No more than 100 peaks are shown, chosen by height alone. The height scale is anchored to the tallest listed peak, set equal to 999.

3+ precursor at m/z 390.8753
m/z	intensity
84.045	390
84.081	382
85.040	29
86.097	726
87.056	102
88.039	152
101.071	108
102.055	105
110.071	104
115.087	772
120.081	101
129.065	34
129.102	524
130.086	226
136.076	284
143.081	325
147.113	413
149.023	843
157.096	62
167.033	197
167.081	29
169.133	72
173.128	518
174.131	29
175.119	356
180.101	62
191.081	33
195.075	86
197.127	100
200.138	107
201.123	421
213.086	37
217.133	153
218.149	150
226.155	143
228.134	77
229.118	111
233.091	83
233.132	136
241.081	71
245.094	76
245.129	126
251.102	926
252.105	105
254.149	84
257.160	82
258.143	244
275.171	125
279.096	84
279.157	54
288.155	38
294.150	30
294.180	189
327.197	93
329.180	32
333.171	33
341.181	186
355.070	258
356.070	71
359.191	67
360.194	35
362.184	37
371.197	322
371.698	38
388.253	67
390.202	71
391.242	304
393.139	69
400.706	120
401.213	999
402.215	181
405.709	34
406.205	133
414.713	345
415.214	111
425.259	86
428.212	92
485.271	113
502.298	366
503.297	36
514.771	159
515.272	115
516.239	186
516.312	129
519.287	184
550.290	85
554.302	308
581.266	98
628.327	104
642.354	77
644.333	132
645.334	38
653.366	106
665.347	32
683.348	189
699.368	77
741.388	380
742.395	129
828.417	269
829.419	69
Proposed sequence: AASLSPKDPER
Posterior probability: 99%
Competing matches: none
Calculated monoisotopic mass: 1169.6041 Da; Intensity explained: 40%; Cleavages seen: 8 of 10; Source protein: External NADH-ubiquinone oxidoreductase 1, mitochondrial (NDE1, P40215); Position in protein: 261-271; Protein's organism: Saccharomyces cerevisiae; Stretches of unproven order: S3-L4, P9-E10
Explained peaks: imm. E-H2O at 84.05 | imm. K-NH3 at 84.08 | imm. L/I at 86.10 | imm. D at 88.04 | imm. E at 102.06 | a2 at 115.09 | b2 at 143.08 | y1 at 175.12 | int(SLS) at 288.16 | int(PKD) at 341.18 | int(ASLS) at 359.19 | int(ASLS) isotope at 360.19 | y6++ at 371.20 | y6++ isotope at 371.70 | y3 at 401.21 | y3 isotope at 402.22 | y7-H2O++ at 405.71 | y7++ at 414.71 | y7++ isotope at 415.21 | int(SPKD) at 428.21 | y9++ at 514.77 | y9++ isotope at 515.27 | y4 at 516.24 | y10++ at 550.29 | y5 at 644.33 | y5 isotope at 645.33 | y6 at 741.39 | y6 isotope at 742.40 | y7 at 828.42 | y7 isotope at 829.42

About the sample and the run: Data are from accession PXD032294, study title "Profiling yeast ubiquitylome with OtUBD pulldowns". The material is from Saccharomyces cerevisiae. Sample conditions: material: whole cell lysate, affinity pulldown eluate; medium: YPD; time: mid-exponential phase. Proteolysis: trypsin. Measured on Q Exactive.